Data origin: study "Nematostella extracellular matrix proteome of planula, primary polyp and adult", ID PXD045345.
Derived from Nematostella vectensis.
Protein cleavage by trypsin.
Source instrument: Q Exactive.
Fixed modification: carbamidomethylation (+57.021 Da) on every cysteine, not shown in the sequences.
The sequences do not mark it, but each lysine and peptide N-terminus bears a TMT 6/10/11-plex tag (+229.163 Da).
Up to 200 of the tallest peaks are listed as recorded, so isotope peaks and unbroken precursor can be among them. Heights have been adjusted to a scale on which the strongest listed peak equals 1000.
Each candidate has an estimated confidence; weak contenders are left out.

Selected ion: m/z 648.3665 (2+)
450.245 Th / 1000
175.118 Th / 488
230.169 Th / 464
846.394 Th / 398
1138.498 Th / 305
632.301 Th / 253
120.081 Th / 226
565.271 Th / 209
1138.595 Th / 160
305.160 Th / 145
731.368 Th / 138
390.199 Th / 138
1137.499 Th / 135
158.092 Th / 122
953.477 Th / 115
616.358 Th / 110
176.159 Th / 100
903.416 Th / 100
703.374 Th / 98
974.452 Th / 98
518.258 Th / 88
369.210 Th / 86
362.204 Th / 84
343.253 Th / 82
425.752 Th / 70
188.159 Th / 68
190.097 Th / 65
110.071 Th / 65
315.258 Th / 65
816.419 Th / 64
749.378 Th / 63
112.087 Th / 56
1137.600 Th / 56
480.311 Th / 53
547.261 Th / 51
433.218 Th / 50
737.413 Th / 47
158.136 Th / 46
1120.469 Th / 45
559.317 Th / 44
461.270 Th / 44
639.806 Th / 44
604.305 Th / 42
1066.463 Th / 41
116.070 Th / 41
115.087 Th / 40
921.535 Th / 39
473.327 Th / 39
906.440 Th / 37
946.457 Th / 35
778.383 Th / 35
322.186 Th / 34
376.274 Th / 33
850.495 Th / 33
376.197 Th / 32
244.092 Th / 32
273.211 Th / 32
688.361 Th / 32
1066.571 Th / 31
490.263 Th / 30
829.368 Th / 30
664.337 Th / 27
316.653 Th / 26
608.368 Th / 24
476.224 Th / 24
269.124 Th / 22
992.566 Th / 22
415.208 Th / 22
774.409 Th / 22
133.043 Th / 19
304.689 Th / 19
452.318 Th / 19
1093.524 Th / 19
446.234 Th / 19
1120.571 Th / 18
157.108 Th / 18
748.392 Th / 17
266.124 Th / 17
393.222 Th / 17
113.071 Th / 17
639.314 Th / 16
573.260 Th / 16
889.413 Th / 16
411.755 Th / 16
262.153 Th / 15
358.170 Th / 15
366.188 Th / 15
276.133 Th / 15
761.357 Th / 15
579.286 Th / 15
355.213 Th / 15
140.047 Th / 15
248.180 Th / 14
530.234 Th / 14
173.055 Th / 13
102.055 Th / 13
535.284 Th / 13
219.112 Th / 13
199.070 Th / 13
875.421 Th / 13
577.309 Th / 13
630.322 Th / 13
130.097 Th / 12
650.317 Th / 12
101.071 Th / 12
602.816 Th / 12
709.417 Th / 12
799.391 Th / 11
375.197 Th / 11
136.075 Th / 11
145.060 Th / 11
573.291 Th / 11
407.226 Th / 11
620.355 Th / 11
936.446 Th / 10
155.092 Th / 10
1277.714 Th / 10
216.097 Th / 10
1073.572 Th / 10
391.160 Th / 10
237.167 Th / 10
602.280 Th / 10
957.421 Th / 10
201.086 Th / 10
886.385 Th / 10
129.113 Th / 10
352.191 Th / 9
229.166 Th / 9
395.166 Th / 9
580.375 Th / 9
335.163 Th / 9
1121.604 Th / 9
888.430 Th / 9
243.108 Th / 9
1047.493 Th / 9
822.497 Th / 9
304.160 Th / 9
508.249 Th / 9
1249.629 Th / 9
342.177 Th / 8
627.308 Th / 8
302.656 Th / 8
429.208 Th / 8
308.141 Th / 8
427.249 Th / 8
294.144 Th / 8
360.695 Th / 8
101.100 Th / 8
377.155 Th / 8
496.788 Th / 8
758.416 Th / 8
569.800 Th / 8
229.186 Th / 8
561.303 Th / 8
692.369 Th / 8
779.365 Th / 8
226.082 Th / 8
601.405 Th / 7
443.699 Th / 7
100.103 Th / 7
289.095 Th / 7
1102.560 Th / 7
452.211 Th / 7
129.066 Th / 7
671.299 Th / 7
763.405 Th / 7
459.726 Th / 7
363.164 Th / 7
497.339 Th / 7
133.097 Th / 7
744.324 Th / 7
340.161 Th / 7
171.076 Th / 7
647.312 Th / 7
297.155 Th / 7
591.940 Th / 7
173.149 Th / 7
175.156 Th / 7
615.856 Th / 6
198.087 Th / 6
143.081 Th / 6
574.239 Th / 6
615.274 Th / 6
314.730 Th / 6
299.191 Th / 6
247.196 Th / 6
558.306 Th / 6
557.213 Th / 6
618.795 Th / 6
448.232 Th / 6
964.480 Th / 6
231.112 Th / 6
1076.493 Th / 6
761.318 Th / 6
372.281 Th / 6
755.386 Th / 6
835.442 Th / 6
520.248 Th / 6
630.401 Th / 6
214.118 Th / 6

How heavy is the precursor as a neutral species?
The calculation (m/z − 1.00728) × 2 returns 1294.718 Da.

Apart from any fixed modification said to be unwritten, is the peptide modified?
No reportable modification.

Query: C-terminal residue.
That is arginine (R).

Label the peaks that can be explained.
175.12 is y1 | 304.16 is y2 | 375.20 is y3 | 446.23 is y4 | 559.32 is y5 | 688.36 is y6 | 816.42 is y7 | 953.48 is y8 | 343.25 is b1 | 480.31 is b2 | 608.37 is b3 | 737.41 is b4 | 369.21 is b4++ | 850.50 is b5 | 425.75 is b5++ | 921.54 is b6 | 461.27 is b6++ | 992.57 is b7 | 496.79 is b7++ | 1121.60 is b8 | 157.11 is y1-H2O | 158.09 is y1-NH3 | 358.17 is y3-NH3 | 429.21 is y4-NH3 | 799.39 is y7-NH3 | 936.45 is y8-NH3 | 360.70 is b4-NH3++ | 315.26 is a1 | 452.32 is a2 | 580.38 is a3 | 709.42 is a4 | 822.50 is a5 | 377.16 is int(HQE-H2O) | 395.17 is int(HQE) | 508.25 is int(HQEL) | 101.07 is imm Q | 102.06 is imm E | 110.07 is imm H | 112.09 is imm R-NH3 | 129.11 is imm R | 230.17 is tag ion

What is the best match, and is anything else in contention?
LHQELAAER
Estimated confidence: very high

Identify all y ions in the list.
y1, y2, y3, y4, y5, y6, y7 and y8.

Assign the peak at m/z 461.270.
Ion b6++ is the peak at m/z 461.270: the first 6 residues (LHQELA), charge 2+.

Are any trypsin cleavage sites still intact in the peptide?
Count: 0.

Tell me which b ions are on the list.
b1, b2, b3, b4, b5, b6, b7 and b8.